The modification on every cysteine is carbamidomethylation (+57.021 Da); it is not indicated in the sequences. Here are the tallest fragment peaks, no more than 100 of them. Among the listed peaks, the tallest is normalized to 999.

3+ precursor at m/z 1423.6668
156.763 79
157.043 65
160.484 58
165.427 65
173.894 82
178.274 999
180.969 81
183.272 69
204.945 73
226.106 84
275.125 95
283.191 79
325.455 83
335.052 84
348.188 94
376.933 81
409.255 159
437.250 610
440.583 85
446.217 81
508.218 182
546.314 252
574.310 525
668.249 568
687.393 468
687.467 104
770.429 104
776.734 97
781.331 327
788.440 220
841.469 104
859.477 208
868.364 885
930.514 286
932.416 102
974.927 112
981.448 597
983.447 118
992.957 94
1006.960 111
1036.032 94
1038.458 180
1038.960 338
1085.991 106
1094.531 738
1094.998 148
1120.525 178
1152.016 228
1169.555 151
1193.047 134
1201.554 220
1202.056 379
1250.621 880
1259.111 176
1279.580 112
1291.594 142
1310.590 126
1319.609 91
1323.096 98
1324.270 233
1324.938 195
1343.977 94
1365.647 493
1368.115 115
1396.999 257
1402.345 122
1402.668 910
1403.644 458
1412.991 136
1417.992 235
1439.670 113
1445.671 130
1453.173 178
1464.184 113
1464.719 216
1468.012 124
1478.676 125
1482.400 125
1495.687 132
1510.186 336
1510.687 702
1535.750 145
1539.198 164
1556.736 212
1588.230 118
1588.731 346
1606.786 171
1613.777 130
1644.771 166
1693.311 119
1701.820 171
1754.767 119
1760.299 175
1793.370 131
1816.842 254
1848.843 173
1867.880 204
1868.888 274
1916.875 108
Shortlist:
#1 SVIHHLTAASSEM(+15.99)DEEHGQLNVSSSAAVDGVIISLCCNSK | very high
Chemical formula: C175H286N52O66S3
Calculated mass: 4267.9784 Da
Precursor mass error: +0.0 ppm
Intensity explained: 59%
Backbone bonds with an ion: 23 of 39
Order taken from the database: S1-H4, S10-D14, E15-Q19, G30-V31, N38-K40
Marked peaks:
868.364,y7
1250.621,y11
1094.531,y9
1510.687,b29 2+ isotope
437.250,b4
981.448,y8
668.249,y5
574.310,b5
1365.647,y12
687.393,b6
1202.056,b22 2+ isotope
1588.731,b31 2+ isotope
1038.960,b19 2+ isotope
1510.186,b29 2+
781.331,y6
930.514,b9
1868.888,y18 isotope
546.314,a5
1417.992,parent-NH3 3+
1152.016,b21 2+
1201.554,b22 2+
788.440,b7
1464.719,y13
859.477,b8
1867.880,y18
508.218,y4
1038.458,b19 2+
1606.786,y15
1644.771,b32 2+
409.255,a4
1094.998,b20 2+
1535.750,y14
1193.047,b22-NH3 2+
1495.687,b14
1588.230,b31 2+
1279.580,b24-H2O 2+
1916.875,y36 2+
1085.991,b20-H2O 2+
770.429,b7-H2O
841.469,b8-H2O
1323.096,b25-H2O 2+
275.125,internal HH
348.188,y3

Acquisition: Cleaved with trypsin. The instrument was Orbitrap Fusion Lumos.